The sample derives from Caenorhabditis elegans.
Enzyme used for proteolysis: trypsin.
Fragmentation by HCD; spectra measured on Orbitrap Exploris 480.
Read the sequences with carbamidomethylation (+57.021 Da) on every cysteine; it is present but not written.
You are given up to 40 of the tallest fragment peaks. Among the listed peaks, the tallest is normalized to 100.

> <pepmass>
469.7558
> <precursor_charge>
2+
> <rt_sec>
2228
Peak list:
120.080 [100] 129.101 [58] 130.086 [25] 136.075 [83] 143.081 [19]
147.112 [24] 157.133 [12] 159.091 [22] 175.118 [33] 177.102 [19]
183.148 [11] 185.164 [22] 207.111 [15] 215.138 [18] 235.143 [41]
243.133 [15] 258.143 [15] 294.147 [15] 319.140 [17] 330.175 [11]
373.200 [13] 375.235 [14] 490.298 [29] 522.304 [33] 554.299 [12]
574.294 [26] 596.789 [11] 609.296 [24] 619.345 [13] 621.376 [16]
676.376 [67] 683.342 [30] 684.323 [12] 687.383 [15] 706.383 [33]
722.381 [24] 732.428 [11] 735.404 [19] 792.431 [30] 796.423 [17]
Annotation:
147.112 y1
294.147 y2
554.299 y4
683.342 y5
796.423 y6
143.081 b2
129.101 y1-H2O
130.086 y1-NH3
490.298 y4-CH4SO
619.345 y5-CH4SO
732.428 y6-CH4SO
120.080 immonium F
Top hit: AAIEFLM[+15.9949]K
Estimated probability: 0.99
Modified residues: oxidation on M7
Molecular formula: C43H71N9O12S
Monoisotopic mass: 937.4943 Da
Error: +2.9 ppm
Matched intensity: 35%
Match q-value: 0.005